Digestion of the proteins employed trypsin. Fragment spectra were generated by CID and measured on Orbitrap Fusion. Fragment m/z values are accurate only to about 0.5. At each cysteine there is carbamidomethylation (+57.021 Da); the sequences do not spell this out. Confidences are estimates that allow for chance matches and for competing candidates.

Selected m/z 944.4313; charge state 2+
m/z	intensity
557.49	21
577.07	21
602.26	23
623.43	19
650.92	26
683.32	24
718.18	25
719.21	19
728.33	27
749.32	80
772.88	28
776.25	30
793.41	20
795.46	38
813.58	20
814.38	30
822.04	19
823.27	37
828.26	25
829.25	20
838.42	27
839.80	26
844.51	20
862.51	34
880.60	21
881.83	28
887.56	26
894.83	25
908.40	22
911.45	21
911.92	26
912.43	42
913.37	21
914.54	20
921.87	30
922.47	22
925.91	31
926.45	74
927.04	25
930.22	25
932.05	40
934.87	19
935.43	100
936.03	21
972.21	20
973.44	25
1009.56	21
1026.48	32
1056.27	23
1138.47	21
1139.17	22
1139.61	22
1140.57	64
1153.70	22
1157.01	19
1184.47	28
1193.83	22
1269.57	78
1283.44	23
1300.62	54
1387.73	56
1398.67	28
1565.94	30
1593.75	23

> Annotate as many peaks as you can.
749.32 → y7
862.51 → y8
1009.56 → y9
1140.57 → y10
1269.57 → y11
772.88 → y13^2
823.27 → y14^2
1026.48 → b8
1139.61 → b9
844.51 → y8-18
602.26 → b5-17
935.43 → precursor-18^2

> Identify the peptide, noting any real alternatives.
1) LETFQEMM[+15.9949]LQM[+15.9949]NAAAK (high, 90%)
2) LETFQEM[+15.9949]MLQM[+15.9949]NAAAK (very low, 10%)
The peaks do not settle the modification site.

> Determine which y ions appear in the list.
y7, y8, y9, y10, y11, y13 and y14.

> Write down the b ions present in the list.
b8 and b9.

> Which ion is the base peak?
The peak at m/z 935.43 is assigned to precursor-18^2, which represents the whole peptide after loss of water.

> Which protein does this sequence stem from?
Uncharacterized protein (AB1Y20_002822, A0AB34JBV4), residues 212 to 227.